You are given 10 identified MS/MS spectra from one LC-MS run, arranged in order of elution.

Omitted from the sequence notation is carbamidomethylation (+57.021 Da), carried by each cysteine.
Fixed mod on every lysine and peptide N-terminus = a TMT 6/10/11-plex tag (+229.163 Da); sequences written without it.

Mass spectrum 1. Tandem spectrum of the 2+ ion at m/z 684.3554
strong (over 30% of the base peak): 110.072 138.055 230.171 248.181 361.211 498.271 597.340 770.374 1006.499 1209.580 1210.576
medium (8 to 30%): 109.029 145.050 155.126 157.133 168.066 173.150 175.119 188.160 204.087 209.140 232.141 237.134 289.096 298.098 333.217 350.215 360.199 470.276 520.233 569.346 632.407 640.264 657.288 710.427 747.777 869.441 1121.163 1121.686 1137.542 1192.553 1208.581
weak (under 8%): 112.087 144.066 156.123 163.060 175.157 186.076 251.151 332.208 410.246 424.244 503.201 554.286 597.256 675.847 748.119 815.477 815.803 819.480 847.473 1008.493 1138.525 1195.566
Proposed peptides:
1) MHVLHCQGR isolated at M+1 (very high, 99%)
Share of listed intensity explained: 55%; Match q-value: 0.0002; Species: Homo sapiens; Stretches of unproven order: none
Marked peaks: 110.072 Imm-H | 112.087 Imm-R-NH3 | 175.119 y(1) | 209.140 int HV-CO | 230.171 cleaved tag | 232.141 y(2) | 237.134 int HV | 251.151 int LH | 289.096 int CQ | 298.098 int HC | 333.217 a(1) | 360.199 y(3) | 361.211 b(1) | 424.244 b(5)²⁺ | 470.276 a(2) | 498.271 b(2) | 503.201 y(4)-NH3 | 520.233 y(4) | 569.346 a(3) | 597.340 b(3) | 640.264 y(5)-NH3 | 657.288 y(5) | 710.427 b(4) | 770.374 y(6) | 847.473 b(5) | 869.441 y(7) | 1006.499 y(8)

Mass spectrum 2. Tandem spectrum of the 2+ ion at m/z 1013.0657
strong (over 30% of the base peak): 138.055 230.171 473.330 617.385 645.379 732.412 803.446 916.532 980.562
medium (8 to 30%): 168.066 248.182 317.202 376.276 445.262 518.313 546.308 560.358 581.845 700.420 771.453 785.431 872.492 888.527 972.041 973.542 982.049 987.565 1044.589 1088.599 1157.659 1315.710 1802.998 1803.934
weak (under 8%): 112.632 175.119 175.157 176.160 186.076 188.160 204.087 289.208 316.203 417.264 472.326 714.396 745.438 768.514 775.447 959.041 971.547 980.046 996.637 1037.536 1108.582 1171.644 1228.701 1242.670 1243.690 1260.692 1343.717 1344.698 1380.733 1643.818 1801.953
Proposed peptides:
1) SQTVSAIATTAM[+15.9949]GSPK isolated at M+1 (very high, 99%)
Share of listed intensity explained: 74%; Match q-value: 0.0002; Species: Homo sapiens; Stretches of unproven order: T10-A11
Marked peaks: 230.171 cleaved tag | 289.208 a(1) | 317.202 b(1) | 376.276 y(1) | 417.264 a(2) | 445.262 b(2) | 473.330 y(2) | 518.313 a(3) | 546.308 b(3) | 560.358 y(3) | 617.385 y(4) | 645.379 b(4) | 700.420 y(5)-CH4SO | 714.396 b(5)-H2O | 732.412 b(5) | 771.453 y(6)-CH4SO | 775.447 a(6) | 785.431 b(6)-H2O | 803.446 b(6) | 916.532 b(7) | 980.562 parent-CH4SO²⁺ | 987.565 b(8) | 1037.536 y(8) | 1044.589 y(9)-CH4SO | 1088.599 b(9) | 1108.582 y(9) | 1171.644 b(10)-H2O | 1242.670 b(11)-H2O | 1243.690 b(11)-NH3 | 1260.692 b(11)

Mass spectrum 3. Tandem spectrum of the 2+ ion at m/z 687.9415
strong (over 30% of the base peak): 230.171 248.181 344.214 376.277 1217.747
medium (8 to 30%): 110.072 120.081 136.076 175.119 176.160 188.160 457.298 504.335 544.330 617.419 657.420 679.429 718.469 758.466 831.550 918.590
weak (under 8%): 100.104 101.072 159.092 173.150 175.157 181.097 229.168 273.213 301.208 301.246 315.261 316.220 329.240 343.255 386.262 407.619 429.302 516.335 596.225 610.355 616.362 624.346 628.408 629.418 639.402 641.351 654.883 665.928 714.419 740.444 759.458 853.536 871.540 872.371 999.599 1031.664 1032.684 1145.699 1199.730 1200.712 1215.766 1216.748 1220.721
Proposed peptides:
1) NLSLTLQK (very high, 99%)
Share of listed intensity explained: 53%; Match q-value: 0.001; Species: Homo sapiens; Specificity: one end was not made by the enzyme; Stretches of unproven order: none
Marked peaks: 101.072 Imm-Q | 230.171 cleaved tag | 316.220 a(1) | 344.214 b(1) | 376.277 y(1) | 429.302 a(2) | 457.298 b(2) | 504.335 y(2) | 516.335 y(7)²⁺ | 544.330 b(3) | 617.419 y(3) | 629.418 a(4) | 639.402 b(4)-H2O | 657.420 b(4) | 679.429 parent-NH3²⁺ | 718.469 y(4) | 740.444 b(5)-H2O | 758.466 b(5) | 831.550 y(5) | 853.536 b(6)-H2O | 871.540 b(6) | 918.590 y(6) | 999.599 b(7) | 1031.664 y(7)

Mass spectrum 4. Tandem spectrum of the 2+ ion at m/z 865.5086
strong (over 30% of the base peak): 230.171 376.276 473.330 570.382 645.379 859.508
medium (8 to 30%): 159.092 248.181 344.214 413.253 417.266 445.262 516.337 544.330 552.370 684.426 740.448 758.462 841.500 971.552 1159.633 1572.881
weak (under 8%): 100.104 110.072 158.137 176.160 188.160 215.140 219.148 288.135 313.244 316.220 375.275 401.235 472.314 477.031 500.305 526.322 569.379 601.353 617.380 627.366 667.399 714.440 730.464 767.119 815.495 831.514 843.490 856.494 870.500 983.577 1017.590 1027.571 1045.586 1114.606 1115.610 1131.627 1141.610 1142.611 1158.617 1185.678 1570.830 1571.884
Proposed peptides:
1) NTVTLTWNPPK isolated at M+1 (very high, 99%)
Share of listed intensity explained: 82%; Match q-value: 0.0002; Species: Homo sapiens; Stretches of unproven order: none
Marked peaks: 159.092 Imm-W | 215.140 int TL | 230.171 cleaved tag | 288.135 int TW | 316.220 a(1) | 344.214 b(1) | 376.276 y(1) | 417.266 a(2) | 445.262 b(2) | 473.330 y(2) | 516.337 a(3) | 526.322 b(3)-H2O | 544.330 b(3) | 552.370 y(3)-H2O | 570.382 y(3) | 617.380 a(4) | 627.366 b(4)-H2O | 645.379 b(4) | 667.399 y(4)-NH3 | 684.426 y(4) | 730.464 a(5) | 740.448 b(5)-H2O | 758.462 b(5) | 831.514 a(6) | 841.500 b(6)-H2O | 856.494 parent-NH3²⁺ | 859.508 b(6) | 870.500 y(5) | 971.552 y(6) | 1017.590 a(7) | 1027.571 b(7)-H2O | 1045.586 b(7) | 1142.611 b(8)-NH3 | 1159.633 b(8) | 1185.678 y(8)

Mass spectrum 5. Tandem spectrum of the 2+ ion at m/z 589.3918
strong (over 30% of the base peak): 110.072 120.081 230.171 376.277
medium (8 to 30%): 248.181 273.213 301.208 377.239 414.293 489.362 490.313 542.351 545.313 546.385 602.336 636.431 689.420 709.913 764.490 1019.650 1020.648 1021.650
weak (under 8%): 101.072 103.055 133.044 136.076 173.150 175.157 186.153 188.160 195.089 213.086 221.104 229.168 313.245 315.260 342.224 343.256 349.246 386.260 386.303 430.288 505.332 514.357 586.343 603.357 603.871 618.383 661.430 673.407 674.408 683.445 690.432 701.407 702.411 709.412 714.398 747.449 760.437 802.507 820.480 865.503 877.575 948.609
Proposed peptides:
1) AIGAFLK (high, 95%)
Share of listed intensity explained: 46%; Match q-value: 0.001; Species: Homo sapiens; Specificity: one end was not made by the enzyme; Stretches of unproven order: G3-A4
Marked peaks: 120.081 Imm-F | 230.171 cleaved tag | 273.213 a(1) | 301.208 b(1) | 376.277 y(1) | 414.293 b(2) | 489.362 y(2) | 514.357 a(4) | 542.351 b(4) | 636.431 y(3) | 661.430 a(5) | 689.420 b(5) | 764.490 y(5) | 802.507 b(6) | 877.575 y(6)

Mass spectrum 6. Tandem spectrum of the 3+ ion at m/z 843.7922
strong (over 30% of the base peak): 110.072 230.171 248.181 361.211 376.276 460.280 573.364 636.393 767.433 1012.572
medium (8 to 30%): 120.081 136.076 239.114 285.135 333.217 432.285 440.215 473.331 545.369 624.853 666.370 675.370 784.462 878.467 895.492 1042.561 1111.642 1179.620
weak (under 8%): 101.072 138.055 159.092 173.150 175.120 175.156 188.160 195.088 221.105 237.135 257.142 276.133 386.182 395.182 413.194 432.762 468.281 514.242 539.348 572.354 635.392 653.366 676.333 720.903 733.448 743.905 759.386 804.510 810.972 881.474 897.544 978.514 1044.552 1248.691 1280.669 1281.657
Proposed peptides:
1) MVIPGGIDVHTHFQMPYK isolated at M+1 (very high, 99%)
Share of listed intensity explained: 81%; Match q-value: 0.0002; Species: Homo sapiens; Stretches of unproven order: P4-G6, P16-Y17
Marked peaks: 101.072 Imm-Q | 110.072 Imm-H | 120.081 Imm-F | 136.076 Imm-Y | 221.105 int HT-H2O | 230.171 cleaved tag | 237.135 int VH | 239.114 int HT | 257.142 int HF-CO | 276.133 int FQ | 285.135 int HF | 333.217 a(1) | 361.211 b(1) | 376.276 y(1) | 386.182 int THF | 413.194 int HFQ | 432.285 a(2) | 440.215 int PGGID | 460.280 b(2) | 514.242 int THFQ | 545.369 a(3) | 573.364 b(3) | 624.853 b(10)²⁺ | 636.393 y(3) | 666.370 b(11)-H2O²⁺ | 743.905 b(12)²⁺ | 767.433 y(4) | 784.462 b(6) | 878.467 y(5)-NH3 | 881.474 b(14)²⁺ | 895.492 y(5) | 897.544 b(7) | 978.514 y(15)²⁺ | 1012.572 b(8) | 1042.561 y(6) | 1111.642 b(9) | 1179.620 y(7) | 1248.691 b(10) | 1280.669 y(8)

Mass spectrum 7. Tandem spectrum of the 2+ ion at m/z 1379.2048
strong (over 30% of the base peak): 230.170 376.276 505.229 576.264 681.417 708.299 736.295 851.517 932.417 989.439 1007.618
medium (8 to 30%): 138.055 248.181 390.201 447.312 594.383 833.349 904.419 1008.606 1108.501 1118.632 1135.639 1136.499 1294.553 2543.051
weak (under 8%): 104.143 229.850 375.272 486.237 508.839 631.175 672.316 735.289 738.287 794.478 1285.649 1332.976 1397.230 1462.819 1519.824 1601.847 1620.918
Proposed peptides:
1) CDACPVGFTGPMVQGVGISFAK isolated at M+1 (very high, 99%)
Share of listed intensity explained: 79%; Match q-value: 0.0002; Species: Homo sapiens; Stretches of unproven order: T9-G10, P11-Q14, G15-V16, G17-I18
Marked peaks: 230.170 cleaved tag | 376.276 y(1) | 390.201 b(1) | 447.312 y(2) | 505.229 b(2) | 576.264 b(3) | 594.383 y(3) | 681.417 y(4) | 708.299 a(4) | 736.295 b(4) | 833.349 b(5) | 851.517 y(6) | 904.419 a(6) | 932.417 b(6) | 989.439 b(7) | 1007.618 y(8) | 1118.632 y(9)-NH3 | 1136.499 b(8) | 1462.819 y(12) | 1620.918 y(14)

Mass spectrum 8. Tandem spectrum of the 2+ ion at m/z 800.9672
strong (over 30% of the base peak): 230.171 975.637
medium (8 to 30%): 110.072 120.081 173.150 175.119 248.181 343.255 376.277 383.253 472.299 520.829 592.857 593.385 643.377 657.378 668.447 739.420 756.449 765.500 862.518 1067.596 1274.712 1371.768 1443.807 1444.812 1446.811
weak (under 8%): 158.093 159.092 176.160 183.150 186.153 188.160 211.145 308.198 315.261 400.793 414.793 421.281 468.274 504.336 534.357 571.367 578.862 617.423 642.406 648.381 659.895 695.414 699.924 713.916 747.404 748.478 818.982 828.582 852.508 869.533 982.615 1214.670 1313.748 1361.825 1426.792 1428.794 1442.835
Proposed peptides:
1) PPSIDLTNFLVR (very high, 99%)
Share of listed intensity explained: 33%; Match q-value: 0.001; Species: Homo sapiens; Specificity: one end was not made by the enzyme; Stretches of unproven order: P2-D5, L10-V11
Marked peaks: 120.081 Imm-F | 158.093 y(1)-NH3 | 175.119 y(1) | 230.171 cleaved tag | 648.381 y(5) | 739.420 b(5) | 852.508 b(6) | 862.518 y(7) | 1067.596 b(8) | 1214.670 b(9) | 1274.712 y(11)

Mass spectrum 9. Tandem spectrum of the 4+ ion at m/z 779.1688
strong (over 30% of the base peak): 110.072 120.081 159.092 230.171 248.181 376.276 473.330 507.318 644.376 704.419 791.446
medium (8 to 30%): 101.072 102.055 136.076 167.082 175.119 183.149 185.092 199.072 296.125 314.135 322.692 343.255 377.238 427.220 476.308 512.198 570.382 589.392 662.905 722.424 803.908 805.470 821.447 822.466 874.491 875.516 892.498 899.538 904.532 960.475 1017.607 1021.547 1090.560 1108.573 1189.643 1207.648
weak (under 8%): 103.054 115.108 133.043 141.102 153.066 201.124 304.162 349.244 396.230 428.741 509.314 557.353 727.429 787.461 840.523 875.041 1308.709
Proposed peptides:
1) FVLDTSESVTM[+15.9949]QSPTDILLFHMK (high, 90%)
2) FVLDTSESVTMQSP[+15.9949]TDILLFHMK (very low, 5%)
The peaks do not settle the modification site.
Share of listed intensity explained: 70%; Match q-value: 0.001; Species: Homo sapiens; Specificity: one end was not made by the enzyme; Stretches of unproven order: M11-S13, P14-I17
Marked peaks, assuming the first: 101.072 Imm-Q | 102.055 Imm-E | 110.072 Imm-H | 120.081 Imm-F | 167.082 int SP-H2O | 185.092 int SP | 201.124 int VT | 230.171 cleaved tag | 296.125 int PTD-H2O | 314.135 int PTD | 322.692 y(3)²⁺ | 349.244 a(1) | 376.276 y(1) | 377.238 b(1) | 396.230 y(4)²⁺ | 427.220 int PTDI | 476.308 b(2) | 507.318 y(2) | 509.314 y(6)²⁺ | 589.392 b(3) | 644.376 y(3) | 704.419 b(4) | 722.424 y(10)²⁺ | 787.461 b(5)-H2O | 791.446 y(4) | 805.470 b(5) | 821.447 y(12)-NH3²⁺ | 874.491 b(6)-H2O | 892.498 b(6) | 904.532 y(5) | 1017.607 y(6) | 1021.547 b(7) | 1090.560 b(8)-H2O | 1108.573 b(8) | 1189.643 b(9)-H2O | 1207.648 b(9) | 1308.709 b(10)

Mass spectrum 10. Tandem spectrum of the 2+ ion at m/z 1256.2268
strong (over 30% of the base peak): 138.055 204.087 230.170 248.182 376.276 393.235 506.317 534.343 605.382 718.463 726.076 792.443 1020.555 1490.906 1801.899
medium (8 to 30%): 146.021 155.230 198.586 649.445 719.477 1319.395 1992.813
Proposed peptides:
1) YLASGAIDGIINIFDIATGK isolated at M+1 (high, 90%)
Share of listed intensity explained: 54%; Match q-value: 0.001; Species: Homo sapiens; Stretches of unproven order: A3-A6, I7-D8, G9-D15, T18-G19
Marked peaks: 230.170 cleaved tag | 376.276 y(1) | 393.235 b(1) | 506.317 b(2) | 534.343 y(3) | 605.382 y(4) | 718.463 y(5) | 792.443 b(6) | 1020.555 b(8)

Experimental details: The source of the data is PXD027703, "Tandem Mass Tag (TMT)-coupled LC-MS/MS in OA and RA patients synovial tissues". The sample under study is from Homo sapiens. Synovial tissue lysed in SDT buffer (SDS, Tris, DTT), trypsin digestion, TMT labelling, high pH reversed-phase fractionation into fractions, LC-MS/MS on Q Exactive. Experimental condition: run type: fraction series; material: synovial tissue; mixed groups: rheumatoid arthritis pools and osteoarthritis pools; extract: high pH reversed-phase peptide fraction. Digestion of the proteins employed trypsin. How were the spectra acquired? On Q Exactive, using HCD.